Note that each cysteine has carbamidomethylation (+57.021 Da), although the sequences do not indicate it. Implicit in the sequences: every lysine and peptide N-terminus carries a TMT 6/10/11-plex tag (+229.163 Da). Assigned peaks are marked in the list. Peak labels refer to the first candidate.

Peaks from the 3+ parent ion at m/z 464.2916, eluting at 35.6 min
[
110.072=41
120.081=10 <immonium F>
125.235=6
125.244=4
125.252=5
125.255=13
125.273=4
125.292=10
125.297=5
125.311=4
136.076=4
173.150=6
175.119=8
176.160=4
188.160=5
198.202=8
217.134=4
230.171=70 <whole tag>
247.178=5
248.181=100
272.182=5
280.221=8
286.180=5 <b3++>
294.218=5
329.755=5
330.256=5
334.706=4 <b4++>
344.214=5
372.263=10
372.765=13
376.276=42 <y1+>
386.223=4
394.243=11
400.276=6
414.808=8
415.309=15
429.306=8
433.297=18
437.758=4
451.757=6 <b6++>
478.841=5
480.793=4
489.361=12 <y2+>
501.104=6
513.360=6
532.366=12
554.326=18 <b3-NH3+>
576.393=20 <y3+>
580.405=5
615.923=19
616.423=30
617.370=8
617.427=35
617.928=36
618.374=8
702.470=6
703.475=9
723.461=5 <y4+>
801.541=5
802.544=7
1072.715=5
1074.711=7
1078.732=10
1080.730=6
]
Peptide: RGQPFSIK, 70%; else QGRIMSIK, 30%
Observed mass: 1389.853 Da

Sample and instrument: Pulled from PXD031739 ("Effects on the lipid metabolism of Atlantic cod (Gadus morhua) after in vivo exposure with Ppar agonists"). The specimen is from Gadus morhua. Recorded for this sample: material: liver. The enzyme used for digestion was trypsin. The instrument in this experiment was Q Exactive; ions were fragmented by HCD.